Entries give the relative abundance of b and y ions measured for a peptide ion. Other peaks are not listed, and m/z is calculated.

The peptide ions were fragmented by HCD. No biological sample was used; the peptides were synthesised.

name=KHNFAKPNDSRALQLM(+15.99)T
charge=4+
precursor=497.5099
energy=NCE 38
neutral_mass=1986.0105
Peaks
120.066	78 y1
264.140	2 b4 2+
266.161	35 b2
267.101	16 y2
363.706	14 b6 2+
380.204	12 b3
412.232	2 b7 2+
432.558	5 b11 3+
456.237	10 b12 3+
468.253	2 y8 2+
493.932	100 b13 3+
526.767	7 b9 2+
536.612	70 y14 3+
536.618	70 b14 3+
574.313	6 b15 3+
598.310	36 b5
620.312	4 y16 3+
631.314	2 y11 2+
648.334	3 b11 2+
683.852	3 b12 2+
695.361	2 y12 2+
726.405	31 b6
740.394	55 b13 2+
804.414	40 y14 2+
804.424	40 b14 2+
860.966	3 b15 2+
1052.527	3 b9

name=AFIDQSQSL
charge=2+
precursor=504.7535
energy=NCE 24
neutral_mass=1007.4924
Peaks
132.102	86 y1
219.113	67 b2
219.134	100 y2
332.197	26 b3
434.225	25 y4
575.282	30 b5
662.314	13 b6
677.310	16 y6
790.373	37 b7
877.405	36 b8

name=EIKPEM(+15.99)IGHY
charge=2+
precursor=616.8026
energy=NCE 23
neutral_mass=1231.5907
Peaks
182.081	25 y1
243.134	12 b2
319.140	12 y2
371.229	5 b3
376.162	10 y3
431.692	5 y7 2+
495.739	53 y8 2+
526.266	42 b9 2+
552.281	23 y9 2+
862.376	100 y7
990.471	16 y8

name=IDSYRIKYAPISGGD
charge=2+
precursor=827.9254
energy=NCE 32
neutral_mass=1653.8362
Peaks
134.045	9 y1
191.066	26 y2
229.118	21 b2
248.088	11 y3
316.150	7 b3
335.120	37 y4
448.204	7 y5
545.257	92 y6
555.801	17 b9 2+
604.327	21 b10 2+
616.294	24 y7
635.315	18 b5
660.869	23 b11 2+
704.385	13 b12 2+
713.870	36 y13 2+
732.896	7 b13 2+
748.399	14 b6
761.407	6 b14 2+
771.383	4 y14 2+
876.494	28 b7
907.452	5 y9
1039.557	30 b8
1110.594	100 b9
1207.647	11 b10
1320.731	18 b11
1426.733	4 y13
1541.759	4 y14

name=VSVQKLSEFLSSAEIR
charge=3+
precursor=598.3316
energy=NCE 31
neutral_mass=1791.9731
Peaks
175.119	16 y1
187.108	18 b2
288.203	13 y2
331.677	3 y6 2+
414.235	5 b4
417.246	7 y3
436.248	4 b8 2+
488.283	15 y4
509.782	5 b9 2+
566.324	6 b10 2+
575.315	35 y5
626.333	3 y11 2+
655.414	2 b6
662.347	100 y6
690.380	7 y12 2+
754.409	8 y13 2+
775.431	22 y7
803.944	7 y14 2+
847.460	14 y15 2+
871.488	14 b8
922.499	7 y8
1018.557	17 b9
1051.542	4 y9
1138.574	4 y10
1251.658	3 y11

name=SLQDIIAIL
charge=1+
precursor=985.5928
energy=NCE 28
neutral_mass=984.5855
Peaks
201.123	13 b2
245.186	13 y2
329.182	17 b3
444.209	94 b4
557.293	92 b5
670.377	31 b6
741.414	100 b7
854.498	27 b8